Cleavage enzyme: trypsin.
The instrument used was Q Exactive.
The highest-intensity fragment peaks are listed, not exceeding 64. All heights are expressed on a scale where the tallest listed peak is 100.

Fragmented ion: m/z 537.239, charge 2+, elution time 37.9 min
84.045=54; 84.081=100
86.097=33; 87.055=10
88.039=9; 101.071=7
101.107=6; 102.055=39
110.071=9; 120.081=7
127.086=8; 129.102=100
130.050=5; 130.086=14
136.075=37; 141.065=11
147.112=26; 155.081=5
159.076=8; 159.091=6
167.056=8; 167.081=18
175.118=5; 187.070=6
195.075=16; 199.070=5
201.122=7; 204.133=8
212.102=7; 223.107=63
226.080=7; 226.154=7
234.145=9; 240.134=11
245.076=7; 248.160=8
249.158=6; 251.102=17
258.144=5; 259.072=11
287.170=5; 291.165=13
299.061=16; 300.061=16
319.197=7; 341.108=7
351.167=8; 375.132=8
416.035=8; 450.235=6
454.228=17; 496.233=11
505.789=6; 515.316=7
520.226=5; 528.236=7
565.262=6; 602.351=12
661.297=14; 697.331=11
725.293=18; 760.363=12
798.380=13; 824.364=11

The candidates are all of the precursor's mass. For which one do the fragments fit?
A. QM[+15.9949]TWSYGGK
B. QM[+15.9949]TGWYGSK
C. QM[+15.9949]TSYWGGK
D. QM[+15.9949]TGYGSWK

B: QM[+15.9949]TGWYGSK. Looking at matched b and y ions, we get 4 for A, 6 for B, 4 for C and 3 for D.

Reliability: firm
Identified fragments:
84.045	Q-NH3 immonium
84.081	K-NH3 immonium
101.071	a1+
101.107	K immonium
129.102	y1-H2O+
130.086	y1-NH3+
136.075	Y immonium
147.112	y1+
159.091	W immonium
212.102	b2-CH4SO+
234.145	y2+
259.072	b2-NH3+
291.165	y3+
454.228	y4+
528.236	p-H2O++
697.331	y6+
798.380	y7+